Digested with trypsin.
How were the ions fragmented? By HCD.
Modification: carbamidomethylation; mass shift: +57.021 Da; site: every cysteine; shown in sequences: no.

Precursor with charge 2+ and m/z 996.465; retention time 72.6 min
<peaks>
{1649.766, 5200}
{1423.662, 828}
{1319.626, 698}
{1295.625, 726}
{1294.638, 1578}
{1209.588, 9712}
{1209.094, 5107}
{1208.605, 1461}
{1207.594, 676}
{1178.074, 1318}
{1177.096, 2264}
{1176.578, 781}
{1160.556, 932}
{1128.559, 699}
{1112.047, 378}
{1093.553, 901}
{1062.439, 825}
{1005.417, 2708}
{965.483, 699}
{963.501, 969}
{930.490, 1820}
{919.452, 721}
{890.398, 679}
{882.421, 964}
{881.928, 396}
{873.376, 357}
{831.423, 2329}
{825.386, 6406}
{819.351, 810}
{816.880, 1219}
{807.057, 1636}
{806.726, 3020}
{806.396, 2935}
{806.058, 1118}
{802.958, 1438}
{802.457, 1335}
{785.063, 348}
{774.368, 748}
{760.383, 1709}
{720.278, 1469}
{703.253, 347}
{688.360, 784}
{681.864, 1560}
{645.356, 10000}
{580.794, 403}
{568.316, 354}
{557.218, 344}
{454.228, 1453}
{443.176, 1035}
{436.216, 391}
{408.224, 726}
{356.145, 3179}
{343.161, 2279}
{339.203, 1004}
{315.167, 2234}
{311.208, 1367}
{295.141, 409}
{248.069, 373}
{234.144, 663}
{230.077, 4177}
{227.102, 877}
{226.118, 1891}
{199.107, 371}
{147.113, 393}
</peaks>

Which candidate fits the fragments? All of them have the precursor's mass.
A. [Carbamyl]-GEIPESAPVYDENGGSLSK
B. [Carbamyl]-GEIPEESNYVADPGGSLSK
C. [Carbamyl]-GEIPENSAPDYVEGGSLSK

B, i.e. [Carbamyl]-GEIPEESNYVADPGGSLSK.

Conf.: 0.99
Labelled peaks:
147.113: y1
199.107: int. PE-CO
227.102: int. PE
230.077: b2
234.144: y2
315.167: a3
343.161: b3
356.145: int. PEE
443.176: int. PEES
557.218: int. PEESN
645.356: y7
760.383: y8
816.880: y16-NH3++
825.386: y16++
831.423: y9
881.928: y17++
930.490: y10
1062.439: b9
1093.553: y11
1207.594: y12
1294.638: y13
1423.662: y14
1649.766: y16